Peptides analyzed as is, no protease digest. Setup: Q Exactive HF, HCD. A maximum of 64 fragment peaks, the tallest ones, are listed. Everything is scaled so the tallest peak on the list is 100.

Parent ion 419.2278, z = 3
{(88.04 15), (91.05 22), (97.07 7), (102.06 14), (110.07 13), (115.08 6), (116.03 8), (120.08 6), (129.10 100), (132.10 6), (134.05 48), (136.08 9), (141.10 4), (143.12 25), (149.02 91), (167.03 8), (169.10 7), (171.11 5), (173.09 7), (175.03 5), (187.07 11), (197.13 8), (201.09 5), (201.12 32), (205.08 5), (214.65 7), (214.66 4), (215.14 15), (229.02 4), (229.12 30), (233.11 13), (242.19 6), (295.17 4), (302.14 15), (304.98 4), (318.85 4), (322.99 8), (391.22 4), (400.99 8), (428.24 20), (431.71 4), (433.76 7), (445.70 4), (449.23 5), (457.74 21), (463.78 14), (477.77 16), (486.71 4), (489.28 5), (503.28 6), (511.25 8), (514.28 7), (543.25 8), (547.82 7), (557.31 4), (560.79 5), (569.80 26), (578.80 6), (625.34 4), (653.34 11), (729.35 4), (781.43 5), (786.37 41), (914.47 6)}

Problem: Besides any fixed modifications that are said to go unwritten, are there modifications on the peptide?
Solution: None.

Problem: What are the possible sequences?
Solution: VEIKGGDRVPAD, probability 99%

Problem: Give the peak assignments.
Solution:
134.05: y1
786.37: y8
201.12: a2
229.12: b2
569.80: y11-H2O++
457.74: y9++
428.24: b8++
477.77: b9++
302.14: y3
88.04: imm D
102.06: imm E
187.07: y2-H2O
116.03: y1-H2O
514.28: y10++
578.80: y11++
914.47: y9
205.08: y2
449.23: y9-NH3++
557.31: y5
729.35: y7

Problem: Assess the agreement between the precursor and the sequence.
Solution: Using the theoretical m/z of 419.2262, one obtains an error of +3.8 ppm.

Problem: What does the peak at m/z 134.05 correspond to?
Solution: At m/z 134.05: y1, corresponding to the last residue (D), charge 1+.

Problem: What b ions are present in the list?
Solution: b2, b8 and b9.

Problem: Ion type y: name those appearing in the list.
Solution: y1, y2, y3, y5, y7, y8, y9, y10 and y11.